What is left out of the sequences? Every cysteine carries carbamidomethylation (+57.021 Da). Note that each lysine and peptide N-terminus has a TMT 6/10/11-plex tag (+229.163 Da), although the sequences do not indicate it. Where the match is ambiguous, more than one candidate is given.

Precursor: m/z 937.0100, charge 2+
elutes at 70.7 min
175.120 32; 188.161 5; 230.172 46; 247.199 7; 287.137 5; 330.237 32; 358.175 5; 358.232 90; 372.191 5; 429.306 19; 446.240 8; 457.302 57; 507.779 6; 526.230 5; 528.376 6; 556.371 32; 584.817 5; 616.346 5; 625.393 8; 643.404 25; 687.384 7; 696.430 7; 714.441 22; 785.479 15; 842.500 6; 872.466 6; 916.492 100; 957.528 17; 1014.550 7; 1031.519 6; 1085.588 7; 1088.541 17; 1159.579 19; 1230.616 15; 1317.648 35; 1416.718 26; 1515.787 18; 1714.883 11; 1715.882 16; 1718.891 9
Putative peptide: QVVSAAGDGATAAVAAER
Assignment confidence: confident
Could also be: nothing close
Modifications: only the fixed ones
Chemical formula: C75[13C]4H134N23[15N]O28
Theoretical neutral mass: 1871.9904 Da
Mass error: +8.0 ppm
Explained intensity: 90%
Bond coverage: 14 of 17
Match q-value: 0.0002
Neutral mass: 1872.005 Da
Fragment annotation:
y(10) 916.49
b(1) 358.23
b(2) 457.30
cleaved tag 230.17
y(15) 1317.65
a(1) 330.24
y(1) 175.12
b(3) 556.37
y(16) 1416.72
b(4) 643.40
b(5) 714.44
y(13) 1159.58
a(2) 429.31
y(17) 1515.79
y(12) 1088.54
b(8) 957.53
y(14) 1230.62
b(6) 785.48
y(4) 446.24
b(4)-18 625.39
y(7) 687.38
b(10) 1085.59
b(9) 1014.55
b(5)-18 696.43
a(3) 528.38
y(11) 1031.52
b(7) 842.50
y(3)-17 358.18
y(6) 616.35
y(2)-17 287.14

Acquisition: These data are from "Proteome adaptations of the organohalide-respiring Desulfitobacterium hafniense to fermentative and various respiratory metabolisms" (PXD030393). Sample from Desulfitobacterium hafniense DCB-2. Conditions of this sample: strain: DCB-2; material: cells; extract: OFF-Gel peptide fraction; fraction: 01. Digest: trypsin. For these measurements the instrument was Orbitrap Fusion Lumos and fragmentation was done by HCD.